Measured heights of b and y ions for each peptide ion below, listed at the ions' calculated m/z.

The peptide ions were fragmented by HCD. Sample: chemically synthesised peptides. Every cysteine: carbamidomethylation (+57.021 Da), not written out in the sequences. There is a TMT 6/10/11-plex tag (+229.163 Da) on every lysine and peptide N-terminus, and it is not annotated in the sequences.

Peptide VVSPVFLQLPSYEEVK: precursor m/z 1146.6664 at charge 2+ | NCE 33
329.239	569	b1
376.276	420	y1
428.307	529	b2
475.344	230	y2
515.339	549	b3
604.387	190	y3
711.460	290	b5
733.429	90	y4
858.529	330	b6
896.493	80	y5
971.613	240	b7
1080.578	999	y7
1099.671	350	b8
1193.661	220	y8
1212.755	240	b9
1321.720	110	y9
1434.804	90	y10
1581.873	70	y11
1777.994	70	y13

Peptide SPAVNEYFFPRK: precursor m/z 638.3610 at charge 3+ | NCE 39
315.218	110	y3++
317.202	799	b1
376.276	420	y1
388.753	90	y4++
462.287	70	y5++
485.292	390	b3
543.819	569	y6++
584.361	360	b4
608.340	50	y7++
629.430	150	y3
665.361	110	y8++
698.403	270	b5
714.896	160	y9++
750.414	130	y10++
776.498	80	y4
798.940	999	y11++
827.446	509	b6
923.566	100	y5
990.509	170	b7
1086.630	90	y6
1137.578	40	b8
1215.672	40	y7
1284.646	30	b9
1329.715	80	y8
1428.784	30	y9

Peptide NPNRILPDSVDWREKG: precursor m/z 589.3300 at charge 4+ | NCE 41
344.213	130	b1
356.209	80	b4++
359.724	10	y4++
412.751	20	b5++
433.297	60	y2
452.764	999	y5++
469.293	60	b6++
555.309	20	b3
562.340	100	y3
575.333	210	b8++
603.327	110	y8++
618.849	70	b9++
660.841	20	y9++
668.383	40	b10++
709.367	90	y10++
711.410	20	b4
725.896	330	b11++
765.909	20	y11++
822.451	10	y12++
904.520	10	y5

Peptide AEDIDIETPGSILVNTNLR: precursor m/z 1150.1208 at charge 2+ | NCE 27
301.207	200	b1
430.250	200	b2
545.277	999	b3
658.361	200	b4
773.388	999	b5
886.472	200	b6
1015.515	400	b7
1116.562	400	b8
1183.679	400	y11

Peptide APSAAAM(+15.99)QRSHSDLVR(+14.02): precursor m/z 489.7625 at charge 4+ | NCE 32
189.135	100	y1
288.203	40	y2
301.207	400	b1
370.706	20	y6++
401.287	120	y3
420.216	20	y10+++
443.895	160	y11+++
451.901	30	b11+++
467.574	260	y12+++
480.912	40	b12+++
485.292	559	b3
491.253	70	y13+++
492.273	60	y8++
516.314	90	y4
519.254	50	b13+++
552.614	60	y15+++
556.329	999	b4
565.303	30	b9++
603.346	200	y5
608.819	50	b10++
627.366	400	b5
629.820	410	y10++
665.338	649	y11++
677.348	30	b11++
698.403	80	b6
700.857	430	y12++
736.375	100	y13++
779.891	70	y14++

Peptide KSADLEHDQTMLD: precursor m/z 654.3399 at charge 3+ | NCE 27
247.129	500	y2
378.169	166	y3
430.766	500	b4++
551.829	583	b6++
620.359	749	b7++
677.872	999	b8++
741.901	583	b9++
792.425	583	b10++
857.945	333	b11++

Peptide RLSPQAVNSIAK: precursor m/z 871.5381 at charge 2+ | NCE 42
376.276	999	y1
386.271	539	b1
441.772	140	b6++
447.313	699	y2
491.306	100	b7++
548.327	180	b8++
560.397	160	y3
586.387	80	b3
591.843	80	b9++
647.429	180	y4
761.472	260	y5
811.499	130	b5
860.540	100	y6
882.536	80	b6
931.577	120	y7
981.604	110	b7
1095.647	140	b8
1156.689	160	y9
1182.679	130	b9
1243.721	90	y10
1295.763	70	b10

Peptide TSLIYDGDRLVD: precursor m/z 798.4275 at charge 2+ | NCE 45
233.113	80	y2
331.218	410	b1
418.250	839	b2
502.298	509	y4
531.334	999	b3
617.325	30	y5
625.833	140	b9++
644.418	679	b4
674.347	799	y6
789.374	30	y7
807.481	120	b5
922.508	220	b6
952.437	70	y8
1065.521	50	y9
1094.557	120	b8
1178.605	50	y10
1265.637	40	y11

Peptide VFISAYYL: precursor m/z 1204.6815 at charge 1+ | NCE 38
329.239	999	b1
476.307	999	b2
589.391	420	b3
676.423	589	b4
747.460	260	b5
910.524	90	b6
1073.587	20	b7

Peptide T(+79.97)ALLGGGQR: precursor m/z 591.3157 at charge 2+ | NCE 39
175.119	999	y1
303.178	110	y2
360.199	60	y3
411.184	290	b1
417.220	120	y4
474.242	629	y5
482.221	90	b2
587.326	609	y6
595.305	220	b3
700.410	340	y7
708.389	90	b4
765.411	40	b5
771.447	599	y8
822.432	40	b6
879.454	40	b7
1007.512	30	b8

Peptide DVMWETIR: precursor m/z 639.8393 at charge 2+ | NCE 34
175.119	999	y1
288.203	90	y2
345.197	589	b1
389.251	509	y3
444.266	260	b2
518.293	50	y4
575.306	679	b3
704.373	120	y5
761.385	360	b4
835.413	190	y6
890.428	490	b5
934.482	370	y7
991.476	350	b6
1104.560	70	b7

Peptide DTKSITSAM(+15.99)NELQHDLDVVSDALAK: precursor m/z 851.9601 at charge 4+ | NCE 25
376.276	500	y1
447.313	833	y2
560.397	333	y3
746.461	166	y5
753.728	166	b16+++
792.070	333	b17+++
825.093	500	b18+++
833.493	500	y6
858.116	666	b19+++
887.126	166	b20+++
925.469	500	b21+++
932.561	333	y7
949.148	999	b22+++
986.843	833	b23+++
1010.522	500	b24+++

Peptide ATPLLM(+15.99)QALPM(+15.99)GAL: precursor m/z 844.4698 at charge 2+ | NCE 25
402.255	40	b2
407.196	10	y4
504.249	999	y5
612.392	20	b4
617.333	70	y6
725.476	50	b5
872.511	50	b6
1000.570	40	b7
1071.607	160	b8
1184.691	839	b9

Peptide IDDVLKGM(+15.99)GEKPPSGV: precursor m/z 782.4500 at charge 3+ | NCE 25
456.245	599	y5
458.281	400	b2
571.863	400	b6++
573.308	799	b3
673.891	200	b8++
766.923	400	b10++
780.945	200	y11++
813.503	200	y6
887.021	999	y13++
944.534	599	y14++
945.552	999	b11++
1002.048	200	y15++